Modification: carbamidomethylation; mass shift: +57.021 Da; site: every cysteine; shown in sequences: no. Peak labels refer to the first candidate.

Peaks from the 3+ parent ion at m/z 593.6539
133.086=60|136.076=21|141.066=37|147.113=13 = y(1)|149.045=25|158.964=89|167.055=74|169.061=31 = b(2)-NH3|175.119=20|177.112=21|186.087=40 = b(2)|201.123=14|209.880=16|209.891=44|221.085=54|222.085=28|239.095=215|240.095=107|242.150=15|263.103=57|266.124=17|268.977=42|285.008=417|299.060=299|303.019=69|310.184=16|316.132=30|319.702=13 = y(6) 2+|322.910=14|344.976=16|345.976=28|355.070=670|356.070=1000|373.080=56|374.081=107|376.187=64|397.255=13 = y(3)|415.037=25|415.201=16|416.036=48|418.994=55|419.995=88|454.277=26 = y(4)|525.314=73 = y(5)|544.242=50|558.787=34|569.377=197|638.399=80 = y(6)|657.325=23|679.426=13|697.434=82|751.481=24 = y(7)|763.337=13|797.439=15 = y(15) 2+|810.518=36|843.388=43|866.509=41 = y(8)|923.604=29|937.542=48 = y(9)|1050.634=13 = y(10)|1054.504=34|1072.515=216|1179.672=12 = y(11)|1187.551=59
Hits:
1) ANPAM[+15.9949]VEIADIIAGHIK, probability 0.90
PTMs: oxidation on M5
Chemical formula: C78H131N21O24S
Theoretical neutral mass: 1777.9397 Da
Precursor error: +0.1 ppm
Explained intensity: 8%
Bond coverage: 11 of 16
From protein: Uncharacterized protein (NVIE_005230, A0A060HDB2)
Residues: 110-126
Protein's organism: Nitrososphaera viennensis
Stretches of unproven order: A1-N2, P3-V6, H15-I16

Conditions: Species: Nitrososphaera viennensis EN76. The sample: strain: EN76; material: membrane fraction; medium: freshwater medium with ammonium chloride and pyruvate; setting: continuous bioreactor culture; extract: n-dodecyl-beta-D-maltoside solubilised membrane proteins, gel bands. Proteolytic enzyme: trypsin. The spectra were recorded on Q Exactive HF. Where isotope peaks gave a fragment's charge, it was converted to its singly charged m/z.